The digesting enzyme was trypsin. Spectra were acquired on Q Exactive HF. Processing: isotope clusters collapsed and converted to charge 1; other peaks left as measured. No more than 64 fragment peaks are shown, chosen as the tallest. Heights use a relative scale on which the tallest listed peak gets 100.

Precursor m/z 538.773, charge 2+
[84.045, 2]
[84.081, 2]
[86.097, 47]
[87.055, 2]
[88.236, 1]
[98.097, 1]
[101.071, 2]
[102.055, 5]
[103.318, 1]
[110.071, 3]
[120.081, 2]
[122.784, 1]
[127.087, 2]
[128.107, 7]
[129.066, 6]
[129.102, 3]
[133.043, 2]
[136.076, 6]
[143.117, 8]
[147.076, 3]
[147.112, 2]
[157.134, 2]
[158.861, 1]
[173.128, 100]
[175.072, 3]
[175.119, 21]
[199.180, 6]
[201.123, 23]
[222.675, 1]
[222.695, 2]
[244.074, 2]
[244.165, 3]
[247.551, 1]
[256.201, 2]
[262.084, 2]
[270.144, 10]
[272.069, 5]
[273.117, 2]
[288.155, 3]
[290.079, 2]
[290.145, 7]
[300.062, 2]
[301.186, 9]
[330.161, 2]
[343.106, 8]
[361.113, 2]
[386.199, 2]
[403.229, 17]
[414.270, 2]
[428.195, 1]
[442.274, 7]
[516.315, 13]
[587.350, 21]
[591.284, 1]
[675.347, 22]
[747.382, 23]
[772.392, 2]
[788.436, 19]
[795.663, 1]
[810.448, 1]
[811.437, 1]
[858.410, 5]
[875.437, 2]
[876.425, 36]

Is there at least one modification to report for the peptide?
Yes, as follows: carbamidomethylation on C4.

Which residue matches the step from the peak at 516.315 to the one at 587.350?
The distance between the peaks is 71.035, which fits the residue mass of alanine (A), 71.037.

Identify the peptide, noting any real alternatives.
{"SIEC[+57.0215]AIIDR": "99%"}

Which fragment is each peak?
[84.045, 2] [imm E-H2O]
[84.081, 2] [?]
[86.097, 47] [imm L/I]
[87.055, 2] [?]
[88.236, 1] [?]
[98.097, 1] [?]
[101.071, 2] [?]
[102.055, 5] [imm E]
[103.318, 1] [?]
[110.071, 3] [?]
[120.081, 2] [?]
[122.784, 1] [?]
[127.087, 2] [?]
[128.107, 7] [?]
[129.066, 6] [?]
[129.102, 3] [?]
[133.043, 2] [imm C(cam)]
[136.076, 6] [?]
[143.117, 8] [?]
[147.076, 3] [?]
[147.112, 2] [?]
[157.134, 2] [?]
[158.861, 1] [?]
[173.128, 100] [a2]
[175.072, 3] [?]
[175.119, 21] [y1]
[199.180, 6] [?]
[201.123, 23] [b2]
[222.675, 1] [?]
[222.695, 2] [?]
[244.074, 2] [?]
[244.165, 3] [?]
[247.551, 1] [?]
[256.201, 2] [?]
[262.084, 2] [int EC[+57.0215]-CO]
[270.144, 10] [?]
[272.069, 5] [int EC[+57.0215]-H2O]
[273.117, 2] [y2-NH3]
[288.155, 3] [?]
[290.079, 2] [int EC[+57.0215]]
[290.145, 7] [y2]
[300.062, 2] [?]
[301.186, 9] [?]
[330.161, 2] [?]
[343.106, 8] [?]
[361.113, 2] [?]
[386.199, 2] [y3-NH3]
[403.229, 17] [y3]
[414.270, 2] [?]
[428.195, 1] [?]
[442.274, 7] [?]
[516.315, 13] [y4]
[587.350, 21] [y5]
[591.284, 1] [?]
[675.347, 22] [?]
[747.382, 23] [y6]
[772.392, 2] [?]
[788.436, 19] [?]
[795.663, 1] [?]
[810.448, 1] [?]
[811.437, 1] [?]
[858.410, 5] [y7-H2O]
[875.437, 2] [?]
[876.425, 36] [y7]

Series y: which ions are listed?
y1, y2, y3, y4, y5, y6 and y7.

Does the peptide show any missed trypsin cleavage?
No, none.